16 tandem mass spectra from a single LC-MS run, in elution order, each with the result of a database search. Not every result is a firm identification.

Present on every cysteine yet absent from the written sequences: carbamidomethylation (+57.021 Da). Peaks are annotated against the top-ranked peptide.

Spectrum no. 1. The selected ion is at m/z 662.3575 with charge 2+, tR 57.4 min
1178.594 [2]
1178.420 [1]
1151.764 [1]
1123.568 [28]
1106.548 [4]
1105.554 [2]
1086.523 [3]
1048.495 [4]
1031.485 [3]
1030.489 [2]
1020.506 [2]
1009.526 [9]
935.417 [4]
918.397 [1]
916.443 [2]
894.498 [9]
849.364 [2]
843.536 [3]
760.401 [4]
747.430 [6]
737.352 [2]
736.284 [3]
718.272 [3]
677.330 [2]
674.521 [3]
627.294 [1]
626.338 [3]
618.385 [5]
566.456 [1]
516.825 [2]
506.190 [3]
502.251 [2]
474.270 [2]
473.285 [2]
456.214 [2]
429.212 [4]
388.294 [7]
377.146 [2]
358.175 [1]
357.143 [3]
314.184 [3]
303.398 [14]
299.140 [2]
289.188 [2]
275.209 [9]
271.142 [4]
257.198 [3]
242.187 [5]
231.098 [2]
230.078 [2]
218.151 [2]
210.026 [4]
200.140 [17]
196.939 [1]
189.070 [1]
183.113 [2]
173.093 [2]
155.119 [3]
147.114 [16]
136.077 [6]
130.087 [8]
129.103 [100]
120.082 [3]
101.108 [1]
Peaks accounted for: y1 = 147.114; y2 = 275.209; y3 = 388.294; y5 = 618.385; y6 = 747.430; y7 = 894.498; y8 = 1009.526; y9 = 1123.568; y10++ = 626.338; b2 = 200.140; b3 = 314.184; b4 = 429.212; b8 = 935.417; b9 = 1048.495; y1-H2O = 129.103; y1-NH3 = 130.087; y2-H2O = 257.198; y9-H2O = 1105.554; y9-NH3 = 1106.548; b2-NH3 = 183.113; b8-NH3 = 918.397; b9-H2O = 1030.489; a9 = 1020.506; int ND = 230.078; int ET = 231.098; int IK = 242.187; int KND = 358.175; int NDF = 377.146; int NDFE = 506.190; immonium K = 101.108; immonium F = 120.082; b9-H2O 13C = 1031.485
Assignment: AKNDFETEIKK via the M+1 peak, probability 0.99
Modifications: none
Bonds covered: 9 of 10
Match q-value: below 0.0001
Species: Drosophila melanogaster
Order not shown by the fragments: T7-E8

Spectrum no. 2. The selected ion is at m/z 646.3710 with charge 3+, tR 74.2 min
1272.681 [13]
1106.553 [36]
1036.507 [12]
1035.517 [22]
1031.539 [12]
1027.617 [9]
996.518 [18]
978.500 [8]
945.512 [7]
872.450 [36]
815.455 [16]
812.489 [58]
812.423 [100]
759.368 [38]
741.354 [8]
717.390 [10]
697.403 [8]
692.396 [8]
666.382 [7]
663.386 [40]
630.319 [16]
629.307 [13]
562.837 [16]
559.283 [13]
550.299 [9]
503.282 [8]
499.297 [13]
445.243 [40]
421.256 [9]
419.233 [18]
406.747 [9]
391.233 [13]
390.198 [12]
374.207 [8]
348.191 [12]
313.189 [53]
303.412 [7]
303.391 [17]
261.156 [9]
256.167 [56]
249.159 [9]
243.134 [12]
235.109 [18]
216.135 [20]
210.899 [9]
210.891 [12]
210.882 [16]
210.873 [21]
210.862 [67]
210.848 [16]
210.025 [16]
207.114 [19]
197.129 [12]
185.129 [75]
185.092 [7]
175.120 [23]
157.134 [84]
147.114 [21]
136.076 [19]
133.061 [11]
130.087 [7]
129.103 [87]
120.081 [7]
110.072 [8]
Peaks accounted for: y1 = 147.114; y4 = 390.198; y5 = 503.282; y8 = 812.489; y8++ = 406.747; y10 = 1027.617; y11++ = 562.837; b5 = 499.297; b7 = 697.403; b8 = 812.423; b10 = 996.518; y1-H2O = 129.103; y1-NH3 = 130.087; b10-H2O = 978.500; int PSK = 313.189
Assignment: LRGATPTDPSKPVLLAGDK via the M+1 peak, probability 0.99
Modifications: none
Bonds covered: 9 of 18
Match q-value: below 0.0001
Order not shown by the fragments: L1-T5, P6-T7, P12-L14, A16-D18

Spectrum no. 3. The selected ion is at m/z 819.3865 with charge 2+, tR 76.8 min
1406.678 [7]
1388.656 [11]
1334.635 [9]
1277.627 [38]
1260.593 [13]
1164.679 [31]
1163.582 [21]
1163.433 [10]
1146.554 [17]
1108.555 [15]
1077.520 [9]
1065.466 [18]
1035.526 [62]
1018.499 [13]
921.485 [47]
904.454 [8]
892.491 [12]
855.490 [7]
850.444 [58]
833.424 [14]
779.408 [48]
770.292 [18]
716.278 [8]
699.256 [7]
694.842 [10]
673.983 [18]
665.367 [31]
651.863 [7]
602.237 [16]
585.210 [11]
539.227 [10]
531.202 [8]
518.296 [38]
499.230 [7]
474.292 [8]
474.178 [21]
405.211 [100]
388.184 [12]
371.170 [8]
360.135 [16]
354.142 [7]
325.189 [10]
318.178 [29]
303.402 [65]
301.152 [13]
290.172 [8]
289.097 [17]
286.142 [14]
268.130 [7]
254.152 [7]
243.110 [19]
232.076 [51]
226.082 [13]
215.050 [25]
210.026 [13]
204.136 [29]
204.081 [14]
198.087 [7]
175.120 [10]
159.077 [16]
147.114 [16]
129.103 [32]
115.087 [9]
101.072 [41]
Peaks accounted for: y1 = 147.114; y2 = 204.136; y3 = 318.178; y4 = 405.211; y5 = 518.296; y6 = 665.367; y7 = 779.408; y8 = 850.444; y9 = 921.485; y10 = 1035.526; y11 = 1163.582; y12 = 1277.627; b2 = 232.076; b3 = 360.135; b4 = 474.178; b5 = 602.237; b6 = 716.278; y1-H2O = 129.103; y3-NH3 = 301.152; y4-NH3 = 388.184; y8-NH3 = 833.424; y9-NH3 = 904.454; y10-NH3 = 1018.499; y11-NH3 = 1146.554; y12-NH3 = 1260.593; y13-NH3 = 1388.656; b5-NH3 = 585.210; b6-NH3 = 699.256; b7-NH3 = 770.292; a2 = 204.081; int QN = 243.110; int CQ = 289.097; int QNQ = 371.170; int CQNQ = 531.202; immonium Q = 101.072
Assignment: ACQNQNAANFLSNGK via the M+1 peak, probability 0.99
Modifications: only the fixed ones
Bonds covered: 13 of 14
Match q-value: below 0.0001
Order not shown by the fragments: A1-C2

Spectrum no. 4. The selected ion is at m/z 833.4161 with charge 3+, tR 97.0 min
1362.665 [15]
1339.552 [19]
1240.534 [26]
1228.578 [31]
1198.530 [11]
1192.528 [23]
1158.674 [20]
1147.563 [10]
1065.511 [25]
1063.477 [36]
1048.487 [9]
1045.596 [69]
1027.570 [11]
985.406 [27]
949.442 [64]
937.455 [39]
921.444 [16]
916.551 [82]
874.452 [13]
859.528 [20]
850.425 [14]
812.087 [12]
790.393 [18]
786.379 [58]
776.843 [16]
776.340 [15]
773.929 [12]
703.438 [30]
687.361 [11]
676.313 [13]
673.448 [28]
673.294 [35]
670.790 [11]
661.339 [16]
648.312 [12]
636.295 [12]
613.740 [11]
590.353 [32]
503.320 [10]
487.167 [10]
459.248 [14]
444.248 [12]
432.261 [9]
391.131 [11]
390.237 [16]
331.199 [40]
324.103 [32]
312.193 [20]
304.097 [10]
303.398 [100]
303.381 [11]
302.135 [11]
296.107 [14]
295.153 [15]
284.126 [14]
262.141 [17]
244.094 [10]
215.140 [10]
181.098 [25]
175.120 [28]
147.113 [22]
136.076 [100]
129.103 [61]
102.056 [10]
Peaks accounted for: y1 = 147.113; y2 = 262.141; y3 = 390.237; y4 = 503.320; y5 = 590.353; y6 = 703.438; y8 = 859.528; y9 = 916.551; y10 = 1045.596; y11 = 1158.674; b6 = 673.294; b7 = 786.379; b8 = 949.442; b9 = 1063.477; b10 = 1192.528; b11 = 1339.552; y1-H2O = 129.103; a8 = 921.444; int NE = 244.094; int NEM[Oxidation] = 391.131; int SLKD = 444.248; immonium E = 102.056; immonium Y = 136.076
Assignment: TREGNDLYNEM[Oxidation]IEGGVISLKDK via the M+1 peak, probability 0.99
Modifications: oxidation on M11
Bonds covered: 15 of 21
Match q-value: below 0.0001
Order not shown by the fragments: T1-D6, G15-V16

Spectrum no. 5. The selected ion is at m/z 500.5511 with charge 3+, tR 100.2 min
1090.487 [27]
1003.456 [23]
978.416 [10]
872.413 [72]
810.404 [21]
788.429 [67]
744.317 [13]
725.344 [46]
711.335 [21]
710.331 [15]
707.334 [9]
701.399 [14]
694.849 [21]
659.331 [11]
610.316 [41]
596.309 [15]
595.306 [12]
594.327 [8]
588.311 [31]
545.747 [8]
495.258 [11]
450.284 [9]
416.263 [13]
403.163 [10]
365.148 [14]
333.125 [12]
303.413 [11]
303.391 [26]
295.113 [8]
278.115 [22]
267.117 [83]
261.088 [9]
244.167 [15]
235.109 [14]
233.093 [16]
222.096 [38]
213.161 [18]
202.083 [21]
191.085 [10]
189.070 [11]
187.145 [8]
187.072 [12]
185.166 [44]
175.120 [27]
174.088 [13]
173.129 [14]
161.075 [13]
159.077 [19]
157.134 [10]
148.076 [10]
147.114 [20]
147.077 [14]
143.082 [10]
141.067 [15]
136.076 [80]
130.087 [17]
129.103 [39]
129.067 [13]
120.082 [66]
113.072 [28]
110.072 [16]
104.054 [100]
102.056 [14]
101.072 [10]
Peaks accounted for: y1 = 147.114; y3 = 450.284; y4 = 610.316; y5 = 725.344; y6 = 872.413; y7 = 1003.456; y8 = 1090.487; y8++ = 545.747; b2 = 295.113; y1-H2O = 129.103; y1-NH3 = 130.087; y5-H2O = 707.334; a2 = 267.117; int NS-CO = 174.088; int NS = 202.083; int YN = 278.115; int NSM = 333.125; int YNS = 365.148; immonium M = 104.054; immonium F = 120.082; immonium Y = 136.076
Assignment: MYNSMFDCFRK via the M+1 peak, probability 0.99
Modifications: only the fixed ones
Bonds covered: 8 of 10
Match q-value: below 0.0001
Species: Drosophila melanogaster
Order not shown by the fragments: M1-Y2, F9-R10

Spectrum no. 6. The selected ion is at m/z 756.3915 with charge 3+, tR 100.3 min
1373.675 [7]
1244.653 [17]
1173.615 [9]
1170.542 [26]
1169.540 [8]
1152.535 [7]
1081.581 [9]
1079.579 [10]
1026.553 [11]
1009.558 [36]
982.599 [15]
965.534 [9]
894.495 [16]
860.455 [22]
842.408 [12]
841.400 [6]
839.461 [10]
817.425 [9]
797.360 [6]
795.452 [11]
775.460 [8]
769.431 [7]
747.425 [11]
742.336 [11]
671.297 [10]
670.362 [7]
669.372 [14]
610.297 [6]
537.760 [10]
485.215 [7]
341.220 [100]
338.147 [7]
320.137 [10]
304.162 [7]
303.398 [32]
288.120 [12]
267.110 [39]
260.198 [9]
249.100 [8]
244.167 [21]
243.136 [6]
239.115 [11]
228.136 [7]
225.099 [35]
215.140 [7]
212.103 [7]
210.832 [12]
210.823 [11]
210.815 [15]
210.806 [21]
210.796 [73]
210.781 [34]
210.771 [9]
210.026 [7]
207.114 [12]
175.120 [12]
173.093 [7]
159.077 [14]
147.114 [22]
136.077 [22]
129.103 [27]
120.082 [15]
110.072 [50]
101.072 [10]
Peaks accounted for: y1 = 147.114; y2 = 260.198; y7 = 747.425; y8 = 894.495; y9 = 965.534; y10 = 1079.579; b2 = 225.099; b6 = 610.297; b10++ = 537.760; y1-H2O = 129.103; immonium Q = 101.072; immonium H = 110.072; immonium F = 120.082
Assignment: SHSNALHQQALNAFASTEVLK via the M+1 peak, probability 0.60; else SHSNALHQQALN[Deamidated]AFASTEVLK, probability 0.20; else SHSNALHQ[Deamidated]QALNAFASTEVLK, probability 0.05; else SHSNALHQQ[Deamidated]ALNAFASTEVLK, probability 0.05
Species: Drosophila melanogaster

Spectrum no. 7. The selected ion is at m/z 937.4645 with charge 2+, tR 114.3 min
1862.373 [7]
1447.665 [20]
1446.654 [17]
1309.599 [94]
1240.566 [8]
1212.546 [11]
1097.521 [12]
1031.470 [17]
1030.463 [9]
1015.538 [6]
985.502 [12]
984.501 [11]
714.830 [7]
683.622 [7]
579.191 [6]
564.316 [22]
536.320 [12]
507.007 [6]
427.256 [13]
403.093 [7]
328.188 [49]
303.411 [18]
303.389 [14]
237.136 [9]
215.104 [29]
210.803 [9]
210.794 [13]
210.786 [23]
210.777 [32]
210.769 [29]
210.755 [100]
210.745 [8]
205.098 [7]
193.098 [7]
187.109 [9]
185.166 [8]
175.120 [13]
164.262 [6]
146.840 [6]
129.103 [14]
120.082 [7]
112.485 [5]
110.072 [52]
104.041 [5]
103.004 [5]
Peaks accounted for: y1 = 175.120; y8 = 1097.521; y9 = 1212.546; y10 = 1309.599; y11 = 1446.654; b2 = 215.104; b3 = 328.188; b4 = 427.256; b5 = 564.316; y11-H2O++ = 714.830; a2 = 187.109; a5 = 536.320; int VH = 237.136; immonium H = 110.072; y11 13C = 1447.665
Assignment: DVLVHPDWTYQTGWR via the M+1 peak, probability 0.99
Modifications: none
Bonds covered: 7 of 14
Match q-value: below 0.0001
Order not shown by the fragments: D1-V2, W8-W14

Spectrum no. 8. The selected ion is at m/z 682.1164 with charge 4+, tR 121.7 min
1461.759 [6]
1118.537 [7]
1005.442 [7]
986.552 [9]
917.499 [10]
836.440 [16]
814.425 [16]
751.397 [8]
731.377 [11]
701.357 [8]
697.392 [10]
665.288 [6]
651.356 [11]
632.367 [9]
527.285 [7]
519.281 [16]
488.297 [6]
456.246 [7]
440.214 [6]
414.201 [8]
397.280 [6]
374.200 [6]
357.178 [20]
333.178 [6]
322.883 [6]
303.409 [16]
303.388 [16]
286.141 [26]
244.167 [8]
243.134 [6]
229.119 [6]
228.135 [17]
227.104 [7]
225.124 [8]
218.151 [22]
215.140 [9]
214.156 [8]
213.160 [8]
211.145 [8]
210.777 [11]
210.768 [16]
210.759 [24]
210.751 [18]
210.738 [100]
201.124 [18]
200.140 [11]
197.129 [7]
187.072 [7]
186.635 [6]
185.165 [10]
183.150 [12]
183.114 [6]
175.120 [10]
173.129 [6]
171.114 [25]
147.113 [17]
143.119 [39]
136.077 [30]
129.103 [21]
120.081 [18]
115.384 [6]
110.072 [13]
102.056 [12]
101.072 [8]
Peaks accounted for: y1 = 147.113; y2 = 218.151; y3 = 333.178; y5 = 519.281; y6 = 632.367; y9 = 917.499; y14 = 1461.759; y14++ = 731.377; y16++ = 836.440; b2 = 171.114; b3 = 286.141; b4 = 357.178; b5 = 456.246; b7 = 697.392; y1-H2O = 129.103; y2-H2O = 200.140; y2-NH3 = 201.124; a2 = 143.119; int DAVQ = 414.201; immonium Q = 101.072; immonium E = 102.056
Assignment: AVDAVQIEINPLAETDKGEVISVDAK via the M+1 peak, probability 0.98
Modifications: none
Bonds covered: 13 of 25
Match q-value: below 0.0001
Order not shown by the fragments: A1-V2, Q6-I7, E8-N10, P11-L12, A13-K17, G18-V20, S22-V23

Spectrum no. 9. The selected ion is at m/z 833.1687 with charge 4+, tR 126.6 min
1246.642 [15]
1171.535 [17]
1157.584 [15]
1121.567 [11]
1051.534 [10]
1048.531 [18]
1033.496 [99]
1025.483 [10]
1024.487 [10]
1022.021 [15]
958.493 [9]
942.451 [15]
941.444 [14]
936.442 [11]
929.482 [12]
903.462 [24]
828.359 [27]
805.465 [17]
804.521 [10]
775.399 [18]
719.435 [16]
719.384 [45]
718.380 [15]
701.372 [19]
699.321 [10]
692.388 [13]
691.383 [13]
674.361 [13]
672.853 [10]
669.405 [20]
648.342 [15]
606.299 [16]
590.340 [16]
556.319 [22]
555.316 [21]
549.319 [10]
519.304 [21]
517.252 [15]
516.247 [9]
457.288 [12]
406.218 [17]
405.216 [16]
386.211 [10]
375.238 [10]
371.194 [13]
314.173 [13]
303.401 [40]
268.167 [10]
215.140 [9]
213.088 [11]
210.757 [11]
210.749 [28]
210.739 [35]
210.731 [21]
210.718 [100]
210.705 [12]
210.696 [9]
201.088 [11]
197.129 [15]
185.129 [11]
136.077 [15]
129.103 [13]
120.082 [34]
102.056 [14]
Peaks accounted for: y11 = 1246.642; y17++ = 929.482; y20++ = 1022.021; y21+++ = 719.384; b6 = 699.321; b7 = 828.359; b8 = 941.444; b10 = 1171.535; y1-H2O = 129.103; b9-H2O = 1024.487; immonium E = 102.056; immonium F = 120.082; b8 13C = 942.451; b9-H2O 13C = 1025.483
Assignment: HITEMSELTEIGAGPMAAQIFGNAGKEHMKK via the M+3 peak, probability 0.60

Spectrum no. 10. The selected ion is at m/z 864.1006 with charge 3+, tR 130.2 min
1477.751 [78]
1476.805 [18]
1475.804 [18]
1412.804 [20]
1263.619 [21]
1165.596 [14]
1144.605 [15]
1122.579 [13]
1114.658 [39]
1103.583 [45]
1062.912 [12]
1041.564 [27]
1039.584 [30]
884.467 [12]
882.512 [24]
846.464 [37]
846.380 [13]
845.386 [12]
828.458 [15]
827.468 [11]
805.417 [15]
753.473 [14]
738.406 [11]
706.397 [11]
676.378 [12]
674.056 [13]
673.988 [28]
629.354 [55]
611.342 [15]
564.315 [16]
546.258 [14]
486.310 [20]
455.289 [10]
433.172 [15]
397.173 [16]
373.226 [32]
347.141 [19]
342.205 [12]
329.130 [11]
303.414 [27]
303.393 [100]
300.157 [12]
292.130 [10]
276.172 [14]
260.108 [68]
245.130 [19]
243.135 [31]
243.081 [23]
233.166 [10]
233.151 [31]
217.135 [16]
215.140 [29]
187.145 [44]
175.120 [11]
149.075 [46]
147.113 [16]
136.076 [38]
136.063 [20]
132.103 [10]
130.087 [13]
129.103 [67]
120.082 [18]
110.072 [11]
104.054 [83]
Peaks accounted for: y1 = 147.113; y10 = 1103.583; y13 = 1475.804; y13++ = 738.406; y21++ = 1165.596; b2 = 260.108; b3 = 347.141; y1-H2O = 129.103; y1-NH3 = 130.087; y10-CH4SO = 1039.584; b2-NH3 = 243.081; b3-H2O = 329.130; int YGA = 292.130; int LLD = 342.205; int PFK = 373.226; immonium M = 104.054; immonium F = 120.082; immonium Y = 136.076; y13 13C = 1476.805
Assignment: MQSYAELYGAPFKPAQTLLDM[Oxidation]AK via the M+1 peak, probability 0.60

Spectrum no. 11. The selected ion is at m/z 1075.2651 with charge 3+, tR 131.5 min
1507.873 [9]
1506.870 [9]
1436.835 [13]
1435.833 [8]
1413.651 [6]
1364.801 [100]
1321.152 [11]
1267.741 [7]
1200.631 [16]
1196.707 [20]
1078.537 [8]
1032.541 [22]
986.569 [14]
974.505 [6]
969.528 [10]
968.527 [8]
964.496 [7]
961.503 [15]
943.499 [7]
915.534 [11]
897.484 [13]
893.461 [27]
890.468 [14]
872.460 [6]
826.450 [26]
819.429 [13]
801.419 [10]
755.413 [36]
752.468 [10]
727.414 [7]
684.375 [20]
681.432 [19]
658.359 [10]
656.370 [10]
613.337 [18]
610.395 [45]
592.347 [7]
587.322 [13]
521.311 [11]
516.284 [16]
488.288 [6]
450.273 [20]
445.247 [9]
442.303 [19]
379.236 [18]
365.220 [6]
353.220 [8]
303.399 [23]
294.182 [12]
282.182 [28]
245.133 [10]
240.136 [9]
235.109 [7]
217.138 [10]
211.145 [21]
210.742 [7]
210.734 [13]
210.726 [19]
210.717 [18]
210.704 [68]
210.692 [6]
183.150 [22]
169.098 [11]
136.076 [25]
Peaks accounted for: y4 = 442.303; y6 = 610.395; y7 = 681.432; y8 = 752.468; y9 = 915.534; y10 = 986.569; y12 = 1196.707; y13 = 1267.741; y14 = 1364.801; y15 = 1435.833; y16 = 1506.870; b3 = 240.136; b4 = 353.220; b7 = 656.370; b8 = 819.429; b9 = 890.468; b10 = 961.503; b11 = 1032.541; b13 = 1200.631; b8-H2O = 801.419; b9-H2O = 872.460; b10-H2O = 943.499; int AP = 169.098; int PL-CO = 183.150; int PL = 211.145; int YA = 235.109; int APL = 282.182; int PAPV = 365.220; int PAPL = 379.236; int PLAY = 445.247; int PAPLA = 450.273; int PLAYA = 516.284; int PLAYAA = 587.322; int PAPLAY = 613.337; immonium Y = 136.076; y15 13C = 1436.835; y16 13C = 1507.873
Assignment: AAPLTTTYAAAPAPLAYAAAPAPLAYAAPAPVVK via the M+2 peak, probability 0.99
Modifications: none
Bonds covered: 19 of 33
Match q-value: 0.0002
Species: Drosophila melanogaster
Order not shown by the fragments: A1-P3, P12-A13, P14-A18, P23-L24, P29-A30, P31-K34

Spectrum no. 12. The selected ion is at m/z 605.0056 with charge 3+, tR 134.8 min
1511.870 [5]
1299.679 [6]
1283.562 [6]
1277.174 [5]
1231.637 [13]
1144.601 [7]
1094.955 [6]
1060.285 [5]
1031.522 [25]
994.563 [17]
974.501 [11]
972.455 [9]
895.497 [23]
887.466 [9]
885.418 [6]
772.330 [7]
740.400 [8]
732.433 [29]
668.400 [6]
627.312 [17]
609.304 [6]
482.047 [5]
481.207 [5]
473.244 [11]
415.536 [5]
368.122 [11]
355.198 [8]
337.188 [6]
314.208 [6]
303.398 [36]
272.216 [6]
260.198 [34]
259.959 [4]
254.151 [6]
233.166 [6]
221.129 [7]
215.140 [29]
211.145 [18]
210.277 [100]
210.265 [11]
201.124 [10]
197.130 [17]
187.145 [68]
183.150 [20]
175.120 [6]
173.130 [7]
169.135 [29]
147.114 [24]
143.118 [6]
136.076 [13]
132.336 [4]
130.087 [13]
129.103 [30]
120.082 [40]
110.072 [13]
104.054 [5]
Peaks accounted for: y1 = 147.114; y2 = 260.198; y5 = 627.312; y6 = 740.400; y7 = 887.466; y8 = 974.501; y9 = 1031.522; y10 = 1144.601; y11 = 1231.637; b2 = 211.145; b7 = 668.400; y1-H2O = 129.103; y1-NH3 = 130.087; y5-H2O = 609.304; a2 = 183.150; int PVG = 254.151; int LSL = 314.208; int PVGT = 355.198; int HDD = 368.122; int IHDD = 481.207; immonium H = 110.072; immonium F = 120.082
Assignment: LPVGTLSLGSFIHDDLK via the M+1 peak, probability 0.99
Modifications: none
Bonds covered: 10 of 16
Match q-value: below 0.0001
Species: Drosophila melanogaster
Order not shown by the fragments: L1-P2, V3-L6, H13-D15

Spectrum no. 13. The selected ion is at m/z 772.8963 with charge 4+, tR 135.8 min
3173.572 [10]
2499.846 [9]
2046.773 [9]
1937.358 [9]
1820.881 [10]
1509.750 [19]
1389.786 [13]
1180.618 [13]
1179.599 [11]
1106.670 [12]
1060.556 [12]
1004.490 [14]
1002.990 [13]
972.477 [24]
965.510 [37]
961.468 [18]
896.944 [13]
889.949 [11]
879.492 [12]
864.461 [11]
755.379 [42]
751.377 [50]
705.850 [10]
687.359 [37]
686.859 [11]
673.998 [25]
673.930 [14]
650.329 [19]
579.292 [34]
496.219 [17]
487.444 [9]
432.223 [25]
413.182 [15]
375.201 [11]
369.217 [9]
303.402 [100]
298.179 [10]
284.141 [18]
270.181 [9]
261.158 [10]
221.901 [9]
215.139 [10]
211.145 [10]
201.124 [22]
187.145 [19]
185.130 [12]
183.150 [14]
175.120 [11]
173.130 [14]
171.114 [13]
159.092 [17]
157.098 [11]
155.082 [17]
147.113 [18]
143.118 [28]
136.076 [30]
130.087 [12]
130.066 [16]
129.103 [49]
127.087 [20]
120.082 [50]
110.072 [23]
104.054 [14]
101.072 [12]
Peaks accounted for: y1 = 147.113; y2 = 261.158; y3 = 375.201; y4 = 432.223; y5 = 579.292; y6 = 650.329; y7 = 751.377; y8 = 864.461; y9 = 965.510; b8 = 972.477; b12++ = 705.850; b13 = 1509.750; b13++ = 755.379; b15++ = 896.944; b16++ = 961.468; y1-H2O = 129.103; y1-NH3 = 130.087; b17-H2O++ = 1002.990; int PWE = 413.182; immonium Q = 101.072; immonium M = 104.054; immonium H = 110.072; immonium F = 120.082; immonium W = 159.092
Assignment: TREQQTLDLHMGVPWETVTLTAFGNNK via the M+2 peak, probability 0.99
Modifications: none
Bonds covered: 14 of 26
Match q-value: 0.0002
Order not shown by the fragments: T1-D8, L9-G12, P14-W15, T17-V18

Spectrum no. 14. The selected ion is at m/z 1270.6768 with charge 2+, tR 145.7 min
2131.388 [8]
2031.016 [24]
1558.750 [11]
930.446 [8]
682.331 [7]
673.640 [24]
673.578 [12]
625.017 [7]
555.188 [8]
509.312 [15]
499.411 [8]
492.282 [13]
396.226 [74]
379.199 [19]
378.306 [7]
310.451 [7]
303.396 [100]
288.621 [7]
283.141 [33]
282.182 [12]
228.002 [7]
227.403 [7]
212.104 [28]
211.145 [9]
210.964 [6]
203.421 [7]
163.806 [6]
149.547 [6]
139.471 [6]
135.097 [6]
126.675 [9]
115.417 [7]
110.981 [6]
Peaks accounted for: y8 = 930.446; y15 = 1558.750; y19 = 2031.016; b2 = 212.104; b3 = 283.141; b4 = 396.226; b5 = 509.312; b4-NH3 = 379.199; b5-NH3 = 492.282; int IP = 211.145; int PAL = 282.182
Assignment: NPALIPLYVCVGAGAIGAVYYMAR via the M+1 peak, probability 0.90
Modifications: only the fixed ones
Bonds covered: 6 of 23
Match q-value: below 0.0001
Species: Drosophila melanogaster
Order not shown by the fragments: N1-P2, P6-V9, C10-I16, G17-R24

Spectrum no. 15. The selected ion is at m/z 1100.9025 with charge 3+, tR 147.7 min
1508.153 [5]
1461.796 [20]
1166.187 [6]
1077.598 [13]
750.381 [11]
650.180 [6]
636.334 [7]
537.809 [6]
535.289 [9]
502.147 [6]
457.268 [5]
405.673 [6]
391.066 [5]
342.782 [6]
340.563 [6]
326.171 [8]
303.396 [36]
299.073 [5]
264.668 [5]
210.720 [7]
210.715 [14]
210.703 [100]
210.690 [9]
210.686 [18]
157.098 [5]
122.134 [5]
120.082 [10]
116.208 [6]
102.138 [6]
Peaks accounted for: y5 = 535.289; y6 = 636.334; y7 = 750.381; y10 = 1077.598; y14 = 1461.796; b4 = 457.268; b3-H2O = 326.171; immonium F = 120.082
Assignment: EITIYDTIEEFEQNLPSTVTLLNTPFGSK via the M+1 peak, probability 0.55

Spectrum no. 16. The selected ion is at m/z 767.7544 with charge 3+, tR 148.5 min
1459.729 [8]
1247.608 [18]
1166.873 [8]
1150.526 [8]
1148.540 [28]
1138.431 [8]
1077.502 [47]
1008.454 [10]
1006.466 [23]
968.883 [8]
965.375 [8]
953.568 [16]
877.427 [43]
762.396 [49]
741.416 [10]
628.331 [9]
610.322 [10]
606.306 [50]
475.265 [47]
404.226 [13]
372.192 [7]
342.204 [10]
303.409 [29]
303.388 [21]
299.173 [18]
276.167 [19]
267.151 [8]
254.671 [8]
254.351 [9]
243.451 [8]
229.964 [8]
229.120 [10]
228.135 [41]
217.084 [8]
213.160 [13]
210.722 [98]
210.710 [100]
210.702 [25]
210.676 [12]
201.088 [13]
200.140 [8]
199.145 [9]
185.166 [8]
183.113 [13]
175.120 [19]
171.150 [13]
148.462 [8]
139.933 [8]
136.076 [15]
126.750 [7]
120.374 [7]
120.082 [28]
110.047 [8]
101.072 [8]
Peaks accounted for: y1 = 175.120; y2 = 276.167; y3 = 404.226; y4 = 475.265; y5 = 606.306; y7 = 762.396; y8 = 877.427; y9 = 1006.466; y10 = 1077.502; y11 = 1148.540; y12 = 1247.608; b3 = 228.135; b4 = 299.173; b7 = 628.331; b8 = 741.416; b10 = 953.568; b7-H2O = 610.322; a2 = 101.072; a3 = 200.140; int VV-CO = 171.150; int IV-CO = 185.166; int VV = 199.145; int AE = 201.088; int IV = 213.160; int TD = 217.084; int DI = 229.120; int DII = 342.204
Assignment: GAVATDIIVLVVAAEDGVMAQTR via the M+2 peak, probability 0.99
Modifications: none
Bonds covered: 16 of 22
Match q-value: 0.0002
Species: Drosophila melanogaster
Order not shown by the fragments: G1-V3, T5-I7, V9-L10, G17-V18

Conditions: The sample analysed here came from Drosophila melanogaster. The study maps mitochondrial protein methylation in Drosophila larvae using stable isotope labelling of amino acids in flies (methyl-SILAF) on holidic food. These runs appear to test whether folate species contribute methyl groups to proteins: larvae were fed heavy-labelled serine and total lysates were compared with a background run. Larvae grown on holidic food with light or isotope-labelled serine; total larval proteins reduced, alkylated, trypsin-digested, desalted on C18; LC-MS/MS on Q Exactive HF. Enzyme: trypsin. The fragments were produced by HCD.